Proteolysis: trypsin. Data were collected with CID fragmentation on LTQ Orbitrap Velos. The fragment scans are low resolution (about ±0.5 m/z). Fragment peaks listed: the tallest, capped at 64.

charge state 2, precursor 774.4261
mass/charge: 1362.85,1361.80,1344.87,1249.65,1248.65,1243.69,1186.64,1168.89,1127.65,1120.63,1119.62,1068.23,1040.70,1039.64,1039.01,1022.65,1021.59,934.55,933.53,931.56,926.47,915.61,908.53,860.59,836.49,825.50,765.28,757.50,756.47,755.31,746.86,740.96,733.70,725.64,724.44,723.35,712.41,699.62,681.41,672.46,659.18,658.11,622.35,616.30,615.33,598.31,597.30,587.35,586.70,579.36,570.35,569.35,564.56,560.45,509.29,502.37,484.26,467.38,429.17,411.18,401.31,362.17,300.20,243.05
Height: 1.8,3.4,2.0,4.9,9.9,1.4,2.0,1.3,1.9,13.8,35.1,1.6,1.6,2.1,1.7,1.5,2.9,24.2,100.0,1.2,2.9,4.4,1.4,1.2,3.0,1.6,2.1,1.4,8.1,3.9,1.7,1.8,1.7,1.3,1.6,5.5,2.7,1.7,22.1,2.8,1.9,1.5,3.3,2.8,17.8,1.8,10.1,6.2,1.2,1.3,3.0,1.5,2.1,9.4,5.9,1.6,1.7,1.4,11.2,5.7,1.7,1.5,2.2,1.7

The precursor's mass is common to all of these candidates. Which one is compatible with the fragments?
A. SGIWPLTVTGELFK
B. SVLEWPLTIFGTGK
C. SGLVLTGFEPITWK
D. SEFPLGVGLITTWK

B.

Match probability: 99%
Fragment matches: 300.20 [b3+], 411.18 [b4-H2O+], 429.17 [b4+], 509.29 [y5+], 560.45 [y10++], 587.35 [a5+], 597.30 [b5-H2O+], 598.31 [b5-H2O+ M+1], 615.33 [b5+], 616.30 [b5+ M+1], 622.35 [y6+], 672.46 [y12-H2O++], 681.41 [y12++], 712.41 [b6+], 723.35 [y7+], 724.44 [y7+ M+1], 825.50 [b7+], 836.49 [y8+], 915.61 [y9-H2O+], 926.47 [b8+], 933.53 [y9+], 934.55 [y9+ M+1], 1021.59 [b9-H2O+], 1022.65 [b9-H2O+ M+1], 1039.64 [b9+], 1040.70 [b9+ M+1], 1119.62 [y10+], 1120.63 [y10+ M+1], 1186.64 [b10+], 1243.69 [b11+], 1248.65 [y11+], 1249.65 [y11+ M+1], 1361.80 [y12+], 1362.85 [y12+ M+1]